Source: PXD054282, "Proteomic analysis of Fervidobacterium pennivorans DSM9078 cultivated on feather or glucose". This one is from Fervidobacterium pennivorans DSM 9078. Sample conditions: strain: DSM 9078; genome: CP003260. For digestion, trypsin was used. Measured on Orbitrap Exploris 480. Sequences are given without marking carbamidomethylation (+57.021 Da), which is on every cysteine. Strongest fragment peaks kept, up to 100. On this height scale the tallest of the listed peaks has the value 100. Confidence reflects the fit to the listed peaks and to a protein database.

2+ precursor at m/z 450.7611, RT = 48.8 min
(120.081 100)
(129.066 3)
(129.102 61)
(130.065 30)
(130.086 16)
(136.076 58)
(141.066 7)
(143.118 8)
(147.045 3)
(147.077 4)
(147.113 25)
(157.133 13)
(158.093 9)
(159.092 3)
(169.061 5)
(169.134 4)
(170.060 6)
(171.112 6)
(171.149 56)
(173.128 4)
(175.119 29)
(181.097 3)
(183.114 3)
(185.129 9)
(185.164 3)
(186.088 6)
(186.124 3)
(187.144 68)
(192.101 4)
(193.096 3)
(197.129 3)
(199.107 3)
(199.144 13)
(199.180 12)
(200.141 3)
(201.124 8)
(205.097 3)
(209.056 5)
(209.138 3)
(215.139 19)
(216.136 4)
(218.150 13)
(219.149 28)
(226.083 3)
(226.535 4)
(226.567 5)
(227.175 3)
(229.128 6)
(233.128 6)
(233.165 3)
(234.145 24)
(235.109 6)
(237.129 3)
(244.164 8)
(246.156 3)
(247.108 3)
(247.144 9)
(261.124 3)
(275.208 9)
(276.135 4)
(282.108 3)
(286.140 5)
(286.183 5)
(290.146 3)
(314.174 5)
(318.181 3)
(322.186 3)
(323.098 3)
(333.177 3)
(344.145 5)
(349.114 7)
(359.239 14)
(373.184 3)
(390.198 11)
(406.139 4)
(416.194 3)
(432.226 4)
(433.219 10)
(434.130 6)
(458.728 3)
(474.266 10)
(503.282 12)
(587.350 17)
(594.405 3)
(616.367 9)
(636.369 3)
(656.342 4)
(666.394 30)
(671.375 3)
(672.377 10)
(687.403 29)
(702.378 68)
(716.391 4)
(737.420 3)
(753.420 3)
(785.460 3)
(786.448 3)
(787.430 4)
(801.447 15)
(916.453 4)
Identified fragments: {"y(1)+": 175.119, "y(2)+": 246.156, "y(3)+": 359.239, "y(4)+": 474.266, "y(5)+": 587.350, "y(6)+": 702.378, "y(7)+": 801.447, "b(2)+": 199.144, "b(3)+": 314.174, "y(1)-NH3+": 158.093, "y(2)-NH3+": 229.128, "a(2)+": 171.149, "internal-DID": 344.145}
Sequence: VVDIDLAR
P(correct): 0.99
Mods: none; Intensity explained: 22%; Bonds covered: 7 of 7; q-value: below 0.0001; Protein match: Glycosyltransferase (Ferpe_0179, H9U9Y7); Position in protein: 37-44; Protein's organism: Fervidobacterium pennivorans; Order not fixed by the main ion series: none